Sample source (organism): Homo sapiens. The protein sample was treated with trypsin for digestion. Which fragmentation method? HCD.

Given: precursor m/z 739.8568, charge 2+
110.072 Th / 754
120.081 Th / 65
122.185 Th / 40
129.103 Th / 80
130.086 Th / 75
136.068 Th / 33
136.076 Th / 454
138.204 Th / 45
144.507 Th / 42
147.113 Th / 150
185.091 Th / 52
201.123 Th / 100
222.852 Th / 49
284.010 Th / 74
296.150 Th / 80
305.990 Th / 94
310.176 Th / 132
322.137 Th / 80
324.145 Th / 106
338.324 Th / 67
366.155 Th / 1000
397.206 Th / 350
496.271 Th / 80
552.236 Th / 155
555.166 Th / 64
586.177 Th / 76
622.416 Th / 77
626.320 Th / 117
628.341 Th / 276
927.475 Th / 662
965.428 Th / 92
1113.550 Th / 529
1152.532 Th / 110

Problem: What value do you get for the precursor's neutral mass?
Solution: 1477.699 Da; that is (m/z − 1.00728) times 2.

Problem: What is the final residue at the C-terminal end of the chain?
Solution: Lysine, K.

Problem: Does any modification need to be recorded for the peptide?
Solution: Yes. To be listed: acetylation on the N-terminus.

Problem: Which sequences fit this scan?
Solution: [+42.0106]-WHWSSGSLVSYK, 99%

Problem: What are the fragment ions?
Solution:
m/z 110.072: imm(H)
m/z 129.103: y1-18
m/z 130.086: y1-17
m/z 136.076: imm(Y)
m/z 147.113: y1
m/z 201.123: internal SL
m/z 296.150: internal HW-28
m/z 310.176: y2
m/z 324.145: internal HW
m/z 366.155: b2
m/z 397.206: y3
m/z 496.271: y4
m/z 552.236: b3
m/z 927.475: y9
m/z 965.428: b8-18
m/z 1113.550: y10

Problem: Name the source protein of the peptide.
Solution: Lithostathine-1-alpha (REG1A, P05451), residues 111 to 122; it is shared, with other genes numbering 1.

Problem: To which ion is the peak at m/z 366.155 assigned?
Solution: The signal at m/z 366.155 corresponds to b2, namely the first 2 residues (WH), charge 1+.

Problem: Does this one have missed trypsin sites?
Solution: None were missed.